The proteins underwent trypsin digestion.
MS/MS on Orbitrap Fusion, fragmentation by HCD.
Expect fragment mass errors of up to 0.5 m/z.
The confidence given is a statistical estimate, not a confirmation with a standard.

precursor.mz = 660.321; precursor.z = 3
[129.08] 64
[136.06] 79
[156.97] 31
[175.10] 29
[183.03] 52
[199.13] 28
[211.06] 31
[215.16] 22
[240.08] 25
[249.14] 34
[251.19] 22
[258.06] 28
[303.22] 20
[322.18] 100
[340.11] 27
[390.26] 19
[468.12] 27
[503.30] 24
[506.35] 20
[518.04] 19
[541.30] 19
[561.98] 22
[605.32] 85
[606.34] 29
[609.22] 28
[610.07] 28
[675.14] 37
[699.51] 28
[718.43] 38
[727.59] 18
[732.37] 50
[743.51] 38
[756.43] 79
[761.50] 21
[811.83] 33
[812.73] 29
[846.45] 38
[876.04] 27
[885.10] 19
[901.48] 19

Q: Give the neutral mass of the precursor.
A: From (m/z − 1.00728) × 3 we get 1977.941 Da.

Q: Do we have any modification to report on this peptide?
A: Yes. On the peptide: cyclisation to pyroglutamate on the N-terminus.

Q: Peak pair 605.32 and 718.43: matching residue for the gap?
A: Peak-to-peak difference 113.11; matches leucine or isoleucine (L/I), residue mass 113.08.

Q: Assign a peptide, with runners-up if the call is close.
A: (pyro)-QVEQYMSFHKLPADFR [0.99]

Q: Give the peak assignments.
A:
175.10 y1 +R
322.18 y2 +F
605.32 y5 +PAD
303.22 y5^2
718.43 y6 +L
846.45 y7 +K
609.22 y10^2 +SFH
675.14 y11^2 +M
756.43 y12^2 +Y
885.10 y14^2 +EQ
211.06 b2 +(pyro)-QV
340.11 b3 +E
468.12 b4 +Q
876.04 y14-H2O^2
183.03 a2
136.06 imm Y
606.34 y5 isotope